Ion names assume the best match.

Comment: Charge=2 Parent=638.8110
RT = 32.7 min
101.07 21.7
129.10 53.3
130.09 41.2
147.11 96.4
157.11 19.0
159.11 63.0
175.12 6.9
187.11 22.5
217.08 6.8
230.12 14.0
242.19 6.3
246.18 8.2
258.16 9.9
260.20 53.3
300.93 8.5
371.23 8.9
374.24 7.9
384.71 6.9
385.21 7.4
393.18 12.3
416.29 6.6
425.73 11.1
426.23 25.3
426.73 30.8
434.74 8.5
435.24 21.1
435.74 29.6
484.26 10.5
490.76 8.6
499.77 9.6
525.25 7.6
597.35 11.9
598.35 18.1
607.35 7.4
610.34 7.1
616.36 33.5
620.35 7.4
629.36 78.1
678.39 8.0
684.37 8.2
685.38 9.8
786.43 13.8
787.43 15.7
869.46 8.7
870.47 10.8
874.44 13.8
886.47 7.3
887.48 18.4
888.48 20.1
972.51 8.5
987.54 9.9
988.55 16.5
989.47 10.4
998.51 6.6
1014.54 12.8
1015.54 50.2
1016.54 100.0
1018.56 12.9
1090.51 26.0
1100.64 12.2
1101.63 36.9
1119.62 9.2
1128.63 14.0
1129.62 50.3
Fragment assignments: {"147.11": "y1", "260.20": "y2", "416.29": "y4", "874.44": "y8", "989.47": "y9", "1090.51": "y10", "187.11": "b2", "129.10": "y1-18", "130.09": "y1-17", "242.19": "y2-18", "159.11": "a2", "385.21": "internal-DGVL"}
Call: SVTDNDNDGVLK [near certain]
Modifications: none
Share of listed intensity explained: 30%
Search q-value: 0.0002
Measured neutral mass: 1275.607 Da
Residues the ladder does not order: S1-V2, N5-D8, G9-V10

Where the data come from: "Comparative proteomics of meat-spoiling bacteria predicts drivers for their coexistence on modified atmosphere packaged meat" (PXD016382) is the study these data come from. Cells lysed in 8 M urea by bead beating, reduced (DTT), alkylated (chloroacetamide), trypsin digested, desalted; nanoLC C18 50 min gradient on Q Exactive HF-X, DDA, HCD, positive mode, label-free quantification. Conditions of this sample: material: bacterial cells; medium: meat simulation medium; time: exponential growth phase. Protein cleavage by trypsin. Peptides were fragmented with HCD and the spectra were recorded on Q Exactive HF-X.